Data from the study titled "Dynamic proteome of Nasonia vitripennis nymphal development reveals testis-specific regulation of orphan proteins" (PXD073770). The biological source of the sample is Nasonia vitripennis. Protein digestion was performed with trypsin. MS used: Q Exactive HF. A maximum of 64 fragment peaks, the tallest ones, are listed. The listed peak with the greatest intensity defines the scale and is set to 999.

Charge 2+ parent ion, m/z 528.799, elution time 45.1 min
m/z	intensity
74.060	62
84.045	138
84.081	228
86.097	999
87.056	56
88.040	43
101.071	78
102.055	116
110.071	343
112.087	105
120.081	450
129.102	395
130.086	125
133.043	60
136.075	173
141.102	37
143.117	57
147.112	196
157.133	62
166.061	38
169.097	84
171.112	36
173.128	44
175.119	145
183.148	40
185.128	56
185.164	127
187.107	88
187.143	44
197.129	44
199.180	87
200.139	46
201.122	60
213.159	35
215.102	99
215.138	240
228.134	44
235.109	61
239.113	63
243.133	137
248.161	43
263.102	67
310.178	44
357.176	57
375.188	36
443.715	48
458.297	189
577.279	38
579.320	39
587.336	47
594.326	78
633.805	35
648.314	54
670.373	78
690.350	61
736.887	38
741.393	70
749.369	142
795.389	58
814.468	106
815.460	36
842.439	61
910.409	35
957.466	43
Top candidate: LENLEPLTK
Assignment confidence: 0.99
Modified residues: none
Chemical formula: C47H81N11O16
Share of listed intensity explained: 46%
Backbone bonds with an ion: 6 of 8
Source protein: Dynein axonemal assembly factor 1 homolog (100117790, A0A7M7H1I1)
Protein positions: 50-58
Protein's organism: Nasonia vitripennis
Order not fixed by the main ion series: L1-E2, P6-L7
Peak labels:
74.060	62	imm T
84.045	138	imm E-H2O
84.081	228	imm K-NH3
86.097	999	imm L/I
87.056	56	imm N
88.040	43	?
101.071	78	?
102.055	116	imm E
110.071	343	?
112.087	105	?
120.081	450	?
129.102	395	y1-H2O
130.086	125	y1-NH3
133.043	60	?
136.075	173	?
141.102	37	?
143.117	57	?
147.112	196	y1
157.133	62	?
166.061	38	?
169.097	84	?
171.112	36	?
173.128	44	?
175.119	145	?
183.148	40	?
185.128	56	?
185.164	127	?
187.107	88	?
187.143	44	?
197.129	44	?
199.180	87	?
200.139	46	?
201.122	60	?
213.159	35	?
215.102	99	?
215.138	240	a2
228.134	44	?
235.109	61	?
239.113	63	?
243.133	137	b2
248.161	43	y2
263.102	67	?
310.178	44	?
357.176	57	b3
375.188	36	?
443.715	48	?
458.297	189	y4
577.279	38	?
579.320	39	?
587.336	47	y5
594.326	78	?
633.805	35	?
648.314	54	?
670.373	78	?
690.350	61	?
736.887	38	?
741.393	70	?
749.369	142	?
795.389	58	?
814.468	106	y7
815.460	36	?
842.439	61	?
910.409	35	?
957.466	43	?
Probably mixed in: VDTFANVYK, charge 2, m/z 528.77; its peaks: b2 215.102, y5 594.326, y6 741.393, y7 842.439, y8 957.466